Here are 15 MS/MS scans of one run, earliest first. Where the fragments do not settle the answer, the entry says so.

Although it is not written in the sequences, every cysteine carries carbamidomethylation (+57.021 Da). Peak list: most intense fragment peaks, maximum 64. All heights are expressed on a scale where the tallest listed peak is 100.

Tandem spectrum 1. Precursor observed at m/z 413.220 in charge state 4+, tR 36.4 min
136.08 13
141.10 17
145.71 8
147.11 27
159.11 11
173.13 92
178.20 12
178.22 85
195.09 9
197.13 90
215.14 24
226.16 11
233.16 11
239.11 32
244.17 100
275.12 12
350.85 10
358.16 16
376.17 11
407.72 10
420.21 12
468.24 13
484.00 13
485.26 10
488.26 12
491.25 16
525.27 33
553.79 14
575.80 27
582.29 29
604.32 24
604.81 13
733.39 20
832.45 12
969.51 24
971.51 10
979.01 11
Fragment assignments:
* 147.11 = y1
* 420.21 = y4
* 491.25 = y5
* 733.39 = y6
* 832.45 = y7
* 969.51 = y8
* 485.26 = y8^2+
* 553.79 = y9^2+
* 604.32 = y10^2+
* 407.72 = y7-H2O^2+
* 215.14 = a2
* 358.16 = int(THH-H2O)
* 376.17 = int(THH)
Candidate peptides: {"EISITHHVK[GG]AGSEK": "99%"}
Modifications: a diglycine remnant of ubiquitin on K9
Monoisotopic mass: 1648.8533 Da
Intensity explained: 25%

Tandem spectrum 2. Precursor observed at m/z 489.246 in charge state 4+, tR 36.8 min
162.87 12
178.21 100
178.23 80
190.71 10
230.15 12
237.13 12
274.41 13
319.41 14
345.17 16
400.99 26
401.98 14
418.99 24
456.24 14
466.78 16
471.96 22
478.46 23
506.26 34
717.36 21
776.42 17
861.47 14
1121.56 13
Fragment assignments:
* 506.26 = y4
* 717.36 = y6
* 230.15 = b2
* 345.17 = b3
Candidate peptides: {"TKDPTHDVK[GG]TPNTETR": "85%"}
Modifications: a diglycine remnant of ubiquitin on K9
Monoisotopic mass: 1952.9552 Da
Intensity explained: 16%

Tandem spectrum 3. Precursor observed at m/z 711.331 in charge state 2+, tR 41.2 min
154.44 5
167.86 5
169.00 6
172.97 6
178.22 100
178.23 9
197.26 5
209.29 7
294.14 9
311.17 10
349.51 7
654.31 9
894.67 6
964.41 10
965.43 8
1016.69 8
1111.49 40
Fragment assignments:
* 964.41 = y7
* 1111.49 = y8
* 654.31 = y10^2+
* 311.17 = b3
* 294.14 = b3-NH3
Candidate peptides: {"NPVFDDEEK[GG]SK": "75%", "NPVFDDEEKSK[GG]": "15%"}

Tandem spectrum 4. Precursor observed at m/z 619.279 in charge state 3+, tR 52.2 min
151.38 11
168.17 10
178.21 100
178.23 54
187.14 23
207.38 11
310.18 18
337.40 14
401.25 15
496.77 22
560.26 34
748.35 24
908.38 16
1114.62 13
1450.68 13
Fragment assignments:
* 560.26 = y4
* 748.35 = y6
* 908.38 = y7
Candidate peptides: {"WDQYK[GG]LCSTPQCR": "90%"}
Modifications: a diglycine remnant of ubiquitin on K5
Monoisotopic mass: 1854.8141 Da
Intensity explained: 20%

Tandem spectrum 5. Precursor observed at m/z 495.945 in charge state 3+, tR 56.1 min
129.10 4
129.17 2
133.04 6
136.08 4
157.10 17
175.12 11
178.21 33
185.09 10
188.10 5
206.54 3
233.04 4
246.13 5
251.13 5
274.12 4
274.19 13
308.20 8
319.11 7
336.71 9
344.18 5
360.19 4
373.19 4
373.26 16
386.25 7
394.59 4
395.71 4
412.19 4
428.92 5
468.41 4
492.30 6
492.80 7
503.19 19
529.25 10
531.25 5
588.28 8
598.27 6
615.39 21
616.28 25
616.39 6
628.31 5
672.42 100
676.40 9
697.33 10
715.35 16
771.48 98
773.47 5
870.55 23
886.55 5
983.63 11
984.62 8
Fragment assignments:
* 175.12 = y1
* 274.19 = y2
* 373.26 = y3
* 615.39 = y4
* 308.20 = y4^2+
* 672.42 = y5
* 336.71 = y5^2+
* 771.48 = y6
* 386.25 = y6^2+
* 870.55 = y7
* 983.63 = y8
* 185.09 = b2
* 503.19 = b5
* 616.28 = b6
* 715.35 = b7
* 598.27 = b6-H2O
* 697.33 = b7-H2O
* 157.10 = a2
* 588.28 = a6
* 246.13 = int(CL-CO)
* 274.12 = int(CL)
* 319.11 = int(SAC)
* 373.19 = int(CLV)
* 529.25 = int(PSACL)
* 628.31 = int(PSACLV)
* 133.04 = C(cam) immonium
Candidate peptides: {"SPSACLVVGK[GG]VVR": "99%"}
Modifications: a diglycine remnant of ubiquitin on K10
Monoisotopic mass: 1484.8133 Da
Intensity explained: 77%

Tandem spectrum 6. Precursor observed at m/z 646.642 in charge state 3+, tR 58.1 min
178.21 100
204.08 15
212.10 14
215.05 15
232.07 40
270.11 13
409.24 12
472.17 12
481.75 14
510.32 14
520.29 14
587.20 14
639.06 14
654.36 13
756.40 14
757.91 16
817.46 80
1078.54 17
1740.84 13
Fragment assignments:
* 520.29 = y3
* 817.46 = y6
* 409.24 = y6^2+
* 1078.54 = y8
* 232.07 = b2
* 204.08 = a2
Candidate peptides: {"ACLDTAVENM[Oxidation]PSLK[GG]MK": "85%"}
Modifications: oxidation on M10 and a diglycine remnant of ubiquitin on K14
Monoisotopic mass: 1936.9057 Da
Intensity explained: 40%

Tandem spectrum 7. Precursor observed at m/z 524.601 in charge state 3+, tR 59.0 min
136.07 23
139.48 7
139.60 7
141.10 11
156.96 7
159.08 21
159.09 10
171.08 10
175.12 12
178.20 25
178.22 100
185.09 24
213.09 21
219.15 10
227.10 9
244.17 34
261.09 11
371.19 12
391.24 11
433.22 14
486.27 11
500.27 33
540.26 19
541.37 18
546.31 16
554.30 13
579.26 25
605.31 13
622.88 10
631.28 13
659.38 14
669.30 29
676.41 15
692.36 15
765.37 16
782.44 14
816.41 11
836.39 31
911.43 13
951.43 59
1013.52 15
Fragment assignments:
* 244.17 = y2
* 391.24 = y3
* 554.30 = y4
* 1013.52 = y8
* 159.08 = b2
* 136.07 = Y immonium
Candidate peptides: {"SAASK[GG]TMNIYFPK": "90%"}
Modifications: a diglycine remnant of ubiquitin on K5
Monoisotopic mass: 1570.7814 Da
Intensity explained: 15%

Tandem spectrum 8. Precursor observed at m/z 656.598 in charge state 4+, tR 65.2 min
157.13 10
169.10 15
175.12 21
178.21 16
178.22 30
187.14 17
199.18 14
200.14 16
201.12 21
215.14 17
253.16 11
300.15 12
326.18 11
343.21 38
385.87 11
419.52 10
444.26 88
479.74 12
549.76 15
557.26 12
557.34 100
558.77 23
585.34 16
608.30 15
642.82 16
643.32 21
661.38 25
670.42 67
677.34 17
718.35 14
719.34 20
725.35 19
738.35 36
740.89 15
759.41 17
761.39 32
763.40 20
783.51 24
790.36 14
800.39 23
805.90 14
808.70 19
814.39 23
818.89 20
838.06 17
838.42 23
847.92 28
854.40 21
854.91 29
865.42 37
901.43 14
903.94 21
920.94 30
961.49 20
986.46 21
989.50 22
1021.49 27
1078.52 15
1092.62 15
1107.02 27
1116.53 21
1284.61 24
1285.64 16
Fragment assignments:
* 175.12 = y1
* 343.21 = y3
* 444.26 = y4
* 557.34 = y5
* 670.42 = y6
* 783.51 = y7
* 800.39 = b7
* 479.74 = b9^2+
* 1116.53 = b11
* 558.77 = b11^2+
* 1284.61 = b13
* 642.82 = b13^2+
* 805.90 = b17^2+
* 920.94 = b19^2+
* 326.18 = y3-NH3
* 661.38 = y13-H2O^2+
* 549.76 = b11-H2O^2+
* 718.35 = b15-NH3^2+
* 557.26 = int(PASATE)
Candidate peptides: {"GDKADK[GG]ASASAPAPASATEILLTPAR": "50%", "GDK[GG]ADKASASAPAPASATEILLTPAR": "40%"}

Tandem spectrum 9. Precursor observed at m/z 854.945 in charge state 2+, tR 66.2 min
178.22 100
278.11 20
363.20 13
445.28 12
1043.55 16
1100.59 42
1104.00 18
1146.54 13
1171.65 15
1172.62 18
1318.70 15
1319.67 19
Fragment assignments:
* 445.28 = y4
* 1043.55 = y8
* 1100.59 = y9
* 1171.65 = y10
* 1318.70 = y11
* 278.11 = b3
Candidate peptides: {"GYGLFAGPCK[GG]VINAK": "90%"}
Modifications: a diglycine remnant of ubiquitin on K10
Monoisotopic mass: 1707.8767 Da
Intensity explained: 40%

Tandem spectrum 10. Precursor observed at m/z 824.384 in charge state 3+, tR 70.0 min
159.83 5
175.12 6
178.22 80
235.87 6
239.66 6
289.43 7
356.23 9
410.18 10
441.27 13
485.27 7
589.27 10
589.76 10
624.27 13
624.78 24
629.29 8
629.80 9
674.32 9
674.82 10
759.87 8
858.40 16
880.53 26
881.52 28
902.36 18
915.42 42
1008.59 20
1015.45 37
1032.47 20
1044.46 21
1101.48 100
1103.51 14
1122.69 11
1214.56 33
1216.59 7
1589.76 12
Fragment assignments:
* 175.12 = y1
* 858.40 = y7
* 915.42 = y8
* 1044.46 = y9
* 1101.48 = y10
* 1214.56 = y11
* 410.18 = b4
* 902.36 = b8
* 1015.45 = b9
* 629.29 = b10^2+
* 356.23 = int(LK[GG])
* 485.27 = int(ELK[GG])
Candidate peptides: {"GTHNFSEELK[GG]IGEGGFGCVYR": "90%"}
Modifications: a diglycine remnant of ubiquitin on K10
Monoisotopic mass: 2470.1336 Da
Intensity explained: 47%

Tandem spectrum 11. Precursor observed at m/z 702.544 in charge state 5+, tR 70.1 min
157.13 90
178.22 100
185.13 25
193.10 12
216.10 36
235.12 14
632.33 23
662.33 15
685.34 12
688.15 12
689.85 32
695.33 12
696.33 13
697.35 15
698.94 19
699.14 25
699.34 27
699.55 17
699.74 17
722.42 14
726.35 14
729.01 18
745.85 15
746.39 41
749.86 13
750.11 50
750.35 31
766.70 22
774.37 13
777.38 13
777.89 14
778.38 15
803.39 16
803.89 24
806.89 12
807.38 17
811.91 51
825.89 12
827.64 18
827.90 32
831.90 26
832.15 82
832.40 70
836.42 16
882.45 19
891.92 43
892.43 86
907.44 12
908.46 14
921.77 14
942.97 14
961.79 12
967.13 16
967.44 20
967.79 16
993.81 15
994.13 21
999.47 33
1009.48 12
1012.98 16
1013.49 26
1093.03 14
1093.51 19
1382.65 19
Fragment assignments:
* 632.33 = y10^2+
* 689.85 = y11^2+
* 746.39 = y12^2+
* 811.91 = y13^2+
* 891.92 = y14^2+
* 1012.98 = y15^2+
* 1093.03 = y16^2+
* 729.01 = y16^3+
* 766.70 = y17^3+
* 967.13 = y22^3+
* 999.47 = y23^3+
* 185.13 = b2
* 1009.48 = b16^2+
* 803.39 = y13-NH3^2+
* 1093.51 = b10-NH3
* 157.13 = a2
* 698.94 = precursor-H2O^5+
* 699.14 = precursor-NH3^5+
* 803.89 = y13-NH3^2+ M+1
* 892.43 = y14^2+ M+1
Candidate peptides: {"ALTNLPHTDFTLCK[GG]CMIDQAHQEERPIR": "90%"}
Modifications: a diglycine remnant of ubiquitin on K14
Monoisotopic mass: 3507.6810 Da
Intensity explained: 39%

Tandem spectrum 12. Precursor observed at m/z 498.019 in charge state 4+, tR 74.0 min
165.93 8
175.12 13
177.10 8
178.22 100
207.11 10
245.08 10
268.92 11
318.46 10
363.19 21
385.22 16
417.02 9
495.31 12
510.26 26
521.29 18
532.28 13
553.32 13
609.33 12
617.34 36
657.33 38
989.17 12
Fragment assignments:
* 363.19 = y3
* 510.26 = y4
* 657.33 = y5
* 521.29 = b4
* 495.31 = b7^2+
* 617.34 = b9^2+
Candidate peptides: {"RNIHK[GG]LLDEVFFSEK": "90%"}
Modifications: a diglycine remnant of ubiquitin on K5
Monoisotopic mass: 1988.0480 Da
Intensity explained: 38%

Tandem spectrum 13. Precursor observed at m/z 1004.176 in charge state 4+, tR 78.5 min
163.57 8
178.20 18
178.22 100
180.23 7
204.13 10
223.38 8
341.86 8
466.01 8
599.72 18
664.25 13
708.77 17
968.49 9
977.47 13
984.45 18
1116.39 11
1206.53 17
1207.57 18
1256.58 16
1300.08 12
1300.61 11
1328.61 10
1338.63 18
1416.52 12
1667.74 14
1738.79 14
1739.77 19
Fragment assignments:
* 204.13 = y2
* 977.47 = y8
* 1207.57 = y10
* 1338.63 = y11
* 1667.74 = y14
* 1738.79 = y15
* 1416.52 = b13
* 708.77 = b13^2+
* 599.72 = b11-H2O^2+
* 664.25 = b12-H2O^2+
* 1739.77 = y15 M+1
Candidate peptides: {"AEDGHEEAM[Oxidation]ETEASTSGEVAEVAEEAMETESSEK[GG]VGK": "60%"}

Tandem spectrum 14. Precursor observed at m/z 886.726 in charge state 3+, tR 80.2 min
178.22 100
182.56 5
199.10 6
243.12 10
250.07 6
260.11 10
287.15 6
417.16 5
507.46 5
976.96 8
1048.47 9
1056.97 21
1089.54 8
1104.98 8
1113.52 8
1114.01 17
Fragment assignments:
* 1089.54 = y9
* 976.96 = y15^2+
* 1056.97 = y16^2+
* 1113.52 = y17^2+
* 1048.47 = y16-NH3^2+
* 1104.98 = y17-NH3^2+
* 1114.01 = y17^2+ M+1
Candidate peptides: {"[Acetyl]-MMQICDTYNQK[GG]HSLFNAMNR": "60%"}

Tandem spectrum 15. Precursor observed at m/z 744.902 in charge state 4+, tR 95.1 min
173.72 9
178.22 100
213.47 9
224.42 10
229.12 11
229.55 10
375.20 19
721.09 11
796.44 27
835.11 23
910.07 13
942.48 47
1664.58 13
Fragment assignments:
* 942.48 = y15^2+
* 835.11 = y21^3+
* 375.20 = b3
* 796.44 = b7
Candidate peptides: {"FINVPPQIALPMYQQLQK[GG]ELAGAHR": "60%"}

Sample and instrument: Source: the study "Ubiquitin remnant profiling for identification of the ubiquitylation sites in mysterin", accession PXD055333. Organism of origin: Homo sapiens. Sample details: strain: HEK293T; material: cells; genotype: mysterin RING finger mutant (H4014N) overexpression; extract: K-ε-GG ubiquitin remnant peptide enrichment. Digestion: trypsin. Instrument: Orbitrap Fusion Lumos, HCD.